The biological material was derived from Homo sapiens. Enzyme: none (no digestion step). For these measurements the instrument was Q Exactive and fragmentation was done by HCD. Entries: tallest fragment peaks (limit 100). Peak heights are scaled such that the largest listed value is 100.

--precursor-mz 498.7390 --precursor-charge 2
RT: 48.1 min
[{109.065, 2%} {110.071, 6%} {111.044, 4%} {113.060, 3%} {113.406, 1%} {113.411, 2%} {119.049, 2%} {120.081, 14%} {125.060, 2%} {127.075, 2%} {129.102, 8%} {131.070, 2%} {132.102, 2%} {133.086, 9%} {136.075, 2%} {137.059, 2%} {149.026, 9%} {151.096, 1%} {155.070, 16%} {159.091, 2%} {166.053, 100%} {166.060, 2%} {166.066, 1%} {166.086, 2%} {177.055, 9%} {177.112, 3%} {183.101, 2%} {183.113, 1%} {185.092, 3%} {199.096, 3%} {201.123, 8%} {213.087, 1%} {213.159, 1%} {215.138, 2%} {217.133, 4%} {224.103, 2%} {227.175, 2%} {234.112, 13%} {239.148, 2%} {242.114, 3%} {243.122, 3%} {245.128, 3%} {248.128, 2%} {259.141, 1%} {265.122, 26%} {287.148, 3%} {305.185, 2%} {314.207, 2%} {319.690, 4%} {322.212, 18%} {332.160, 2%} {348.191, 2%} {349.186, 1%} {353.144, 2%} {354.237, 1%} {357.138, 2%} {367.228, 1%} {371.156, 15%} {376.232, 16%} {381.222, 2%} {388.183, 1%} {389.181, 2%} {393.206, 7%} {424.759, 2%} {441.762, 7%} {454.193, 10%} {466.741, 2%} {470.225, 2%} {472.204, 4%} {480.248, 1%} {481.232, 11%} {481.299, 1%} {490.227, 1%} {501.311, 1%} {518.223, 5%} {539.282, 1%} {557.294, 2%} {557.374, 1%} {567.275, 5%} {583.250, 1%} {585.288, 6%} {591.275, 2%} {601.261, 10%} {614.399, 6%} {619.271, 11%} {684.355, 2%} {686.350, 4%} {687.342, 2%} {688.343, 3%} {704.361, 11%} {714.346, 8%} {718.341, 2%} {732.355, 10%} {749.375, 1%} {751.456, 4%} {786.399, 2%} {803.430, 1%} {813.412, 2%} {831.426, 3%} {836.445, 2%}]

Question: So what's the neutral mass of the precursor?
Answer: Result 995.463 Da; calc: (m/z − 1.00728) × 2.

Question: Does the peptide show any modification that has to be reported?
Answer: Yes, the peptide carries oxidation on M9.

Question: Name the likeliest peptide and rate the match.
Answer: FPSGETIVM(ox), probability 99%

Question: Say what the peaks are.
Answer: 166.053 y1, 265.122 y2, 245.128 b2, 332.160 b3, 389.181 b4, 518.223 b5, 619.271 b6, 732.355 b7, 831.426 b8, 201.123 y2-CH4SO, 314.207 y3-CH4SO, 601.261 b6-H2O, 714.346 b7-H2O, 813.412 b8-H2O, 217.133 a2, 591.275 a6, 704.361 a7, 803.430 a8, 466.741 precursor-CH4SO^2+, 490.227 precursor-NH3^2+, 224.103 internal PSG-H2O, 242.114 internal PSG, 371.156 internal PSGE, 472.204 internal PSGET, 585.288 internal PSGETI, 120.081 imm. F

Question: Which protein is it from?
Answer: SEC23-interacting protein (SEC23IP, Q9Y6Y8), residues 385 to 393.